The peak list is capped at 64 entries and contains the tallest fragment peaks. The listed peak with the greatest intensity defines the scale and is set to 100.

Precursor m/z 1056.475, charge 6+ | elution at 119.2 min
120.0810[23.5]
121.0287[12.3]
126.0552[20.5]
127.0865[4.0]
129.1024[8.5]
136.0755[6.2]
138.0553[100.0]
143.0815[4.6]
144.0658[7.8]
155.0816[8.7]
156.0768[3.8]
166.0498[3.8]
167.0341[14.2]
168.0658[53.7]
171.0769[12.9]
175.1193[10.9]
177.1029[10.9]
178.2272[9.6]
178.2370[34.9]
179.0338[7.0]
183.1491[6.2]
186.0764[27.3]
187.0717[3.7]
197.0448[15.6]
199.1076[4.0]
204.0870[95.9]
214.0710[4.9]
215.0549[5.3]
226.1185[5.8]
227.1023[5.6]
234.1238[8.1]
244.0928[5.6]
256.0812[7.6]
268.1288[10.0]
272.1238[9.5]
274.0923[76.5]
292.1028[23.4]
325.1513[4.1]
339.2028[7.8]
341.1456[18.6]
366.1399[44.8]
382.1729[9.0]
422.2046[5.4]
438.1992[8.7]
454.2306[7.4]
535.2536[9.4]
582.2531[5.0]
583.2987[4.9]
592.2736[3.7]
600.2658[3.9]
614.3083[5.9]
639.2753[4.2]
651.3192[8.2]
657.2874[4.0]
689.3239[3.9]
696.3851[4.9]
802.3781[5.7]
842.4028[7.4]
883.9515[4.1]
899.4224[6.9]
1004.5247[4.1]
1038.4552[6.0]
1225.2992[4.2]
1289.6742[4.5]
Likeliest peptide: unidentified
Precursor neutral mass: 6332.806 Da

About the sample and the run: In terms of species, the sample is from Homo sapiens. Proteins were digested with trypsin. Spectra from Orbitrap Fusion Lumos, fragmentation method HCD.